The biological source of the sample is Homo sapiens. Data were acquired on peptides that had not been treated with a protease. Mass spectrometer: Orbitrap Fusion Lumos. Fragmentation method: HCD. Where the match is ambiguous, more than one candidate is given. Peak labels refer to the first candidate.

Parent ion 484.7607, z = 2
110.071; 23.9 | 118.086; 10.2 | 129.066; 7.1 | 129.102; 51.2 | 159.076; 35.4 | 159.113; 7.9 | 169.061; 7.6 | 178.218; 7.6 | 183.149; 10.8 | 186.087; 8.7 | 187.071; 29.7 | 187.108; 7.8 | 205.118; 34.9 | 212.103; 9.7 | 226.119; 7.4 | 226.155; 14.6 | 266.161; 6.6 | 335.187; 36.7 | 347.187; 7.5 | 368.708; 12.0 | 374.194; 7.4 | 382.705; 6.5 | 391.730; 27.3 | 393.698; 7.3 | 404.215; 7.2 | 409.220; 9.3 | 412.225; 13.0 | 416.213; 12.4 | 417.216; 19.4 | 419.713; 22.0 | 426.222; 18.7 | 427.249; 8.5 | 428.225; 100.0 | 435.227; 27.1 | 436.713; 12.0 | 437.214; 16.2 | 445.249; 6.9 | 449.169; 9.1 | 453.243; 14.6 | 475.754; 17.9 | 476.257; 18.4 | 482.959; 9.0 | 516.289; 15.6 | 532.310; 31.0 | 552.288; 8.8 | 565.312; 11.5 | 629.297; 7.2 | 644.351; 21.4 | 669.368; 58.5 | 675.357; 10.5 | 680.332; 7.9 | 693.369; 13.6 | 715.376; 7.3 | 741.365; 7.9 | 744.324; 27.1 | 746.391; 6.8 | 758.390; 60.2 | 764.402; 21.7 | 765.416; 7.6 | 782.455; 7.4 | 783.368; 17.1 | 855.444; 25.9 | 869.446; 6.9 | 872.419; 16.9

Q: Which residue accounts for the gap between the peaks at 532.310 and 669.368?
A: Peak-to-peak difference 137.058; matches histidine (H), residue mass 137.059.

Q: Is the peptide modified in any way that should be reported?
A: The answer is no.

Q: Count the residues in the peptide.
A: 9 residues long.

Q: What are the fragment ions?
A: 118.086 (y1+ +V) | 205.118 (y2+ +S) | 404.215 (y4+ +QA) | 532.310 (y5+ +K) | 669.368 (y6+ +H) | 335.187 (y6++) | 782.455 (y7+ +L) | 391.730 (y7++) | 427.249 (y8++ +A) | 187.071 (b2+ +DA) | 437.214 (b4+ +LH) | 565.312 (b5+ +K) | 693.369 (b6+ +Q) | 347.187 (b6++) | 764.402 (b7+ +A) | 382.705 (b7++) | 426.222 (b8++ +S) | 187.108 (y2-H2O+) | 169.061 (b2-H2O+) | 675.357 (b6-H2O+) | 746.391 (b7-H2O+) | 374.194 (b7-NH3++) | 417.216 (b8-H2O++) | 159.076 (a2+) | 409.220 (a4+) | 475.754 (p-H2O++) | 266.161 (HK internal) | 110.071 (immonium H) | 476.257 (p-H2O++ 13C)

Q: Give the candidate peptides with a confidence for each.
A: DALHKQASV [99%]

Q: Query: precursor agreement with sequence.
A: Error in ppm: -1.9 (calculated m/z 484.7616).

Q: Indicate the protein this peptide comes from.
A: Microtubule-associated serine/threonine-protein kinase 4 (MAST4, O15021), residues 1605 to 1613.